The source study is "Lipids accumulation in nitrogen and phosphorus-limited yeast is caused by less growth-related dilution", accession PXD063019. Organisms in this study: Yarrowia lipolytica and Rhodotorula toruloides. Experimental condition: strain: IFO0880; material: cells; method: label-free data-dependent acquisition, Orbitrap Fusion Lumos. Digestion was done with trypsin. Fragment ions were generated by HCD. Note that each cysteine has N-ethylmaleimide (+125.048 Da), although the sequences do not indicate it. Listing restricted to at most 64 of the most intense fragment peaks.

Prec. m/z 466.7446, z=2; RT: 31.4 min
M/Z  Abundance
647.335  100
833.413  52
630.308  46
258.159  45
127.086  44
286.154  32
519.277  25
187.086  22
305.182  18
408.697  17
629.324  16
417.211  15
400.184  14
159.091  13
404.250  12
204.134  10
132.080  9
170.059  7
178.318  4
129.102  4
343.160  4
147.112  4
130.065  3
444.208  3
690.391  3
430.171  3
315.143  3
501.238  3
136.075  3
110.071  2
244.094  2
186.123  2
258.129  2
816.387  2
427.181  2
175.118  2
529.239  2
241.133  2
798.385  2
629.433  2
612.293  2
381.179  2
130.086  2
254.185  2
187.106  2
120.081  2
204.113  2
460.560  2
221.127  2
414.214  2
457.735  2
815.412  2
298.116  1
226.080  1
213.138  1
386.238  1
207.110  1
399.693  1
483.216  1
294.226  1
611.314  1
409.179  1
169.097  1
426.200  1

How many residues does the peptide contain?
8 residues.

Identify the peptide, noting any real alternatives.
VWQDVTGK (confidence 0.99)

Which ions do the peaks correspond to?
647.335 y(6)
833.413 y(7)
630.308 y(6)-NH3
258.159 a(2)
286.154 b(2)
519.277 y(5)
305.182 y(3)
408.697 y(7)-NH3++
629.324 y(6)-H2O
417.211 y(7)++
159.091 W immonium
404.250 y(4)
204.134 y(2)
129.102 y(1)-H2O
343.160 internal QDV
147.112 y(1)
444.208 internal QDVT
430.171 internal WQD
315.143 internal WQ
244.094 internal QD
186.123 y(2)-H2O
816.387 y(7)-NH3
529.239 b(4)
130.086 y(1)-NH3
187.106 y(2)-NH3
414.214 b(3)
457.735 parent-H2O++
815.412 y(7)-H2O
386.238 y(4)-H2O

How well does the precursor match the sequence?
With a calculated m/z of 466.7454, the error comes to -1.8 ppm.